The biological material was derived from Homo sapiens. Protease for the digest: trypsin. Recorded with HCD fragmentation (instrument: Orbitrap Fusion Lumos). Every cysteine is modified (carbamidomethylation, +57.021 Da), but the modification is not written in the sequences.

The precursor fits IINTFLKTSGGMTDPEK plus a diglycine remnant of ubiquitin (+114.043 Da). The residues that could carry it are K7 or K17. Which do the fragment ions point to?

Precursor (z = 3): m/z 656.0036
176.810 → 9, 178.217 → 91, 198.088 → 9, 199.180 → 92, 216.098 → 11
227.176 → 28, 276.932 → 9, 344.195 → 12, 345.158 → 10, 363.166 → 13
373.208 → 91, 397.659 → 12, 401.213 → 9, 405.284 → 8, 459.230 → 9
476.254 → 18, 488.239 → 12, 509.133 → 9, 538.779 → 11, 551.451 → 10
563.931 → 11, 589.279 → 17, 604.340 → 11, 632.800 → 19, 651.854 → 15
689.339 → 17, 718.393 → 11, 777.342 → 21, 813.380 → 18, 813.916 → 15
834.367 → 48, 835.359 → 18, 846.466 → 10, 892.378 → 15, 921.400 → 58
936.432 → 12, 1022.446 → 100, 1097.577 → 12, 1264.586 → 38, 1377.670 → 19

Judged by y3 at 373.208, y9 at 921.400 and y10 at 1022.446, the fit is to K7 and not to K17. The modified site is K7, giving IINTFLK[GG]TSGGMTDPEK.

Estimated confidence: secure, 99%
Fragment ions:
mz,ion
1022.446,y10
199.180,a2
373.208,y3
921.400,y9
834.367,y8
1264.586,y11
227.176,b2
777.342,y7
632.800,y11^2
1377.670,y12
476.254,internal-INTF
689.339,y12^2
589.279,y5
363.166,internal-NTF
488.239,y4
344.195,internal-K[GG]T
216.098,internal-NT
345.158,internal-NTF-H2O
198.088,internal-NT-H2O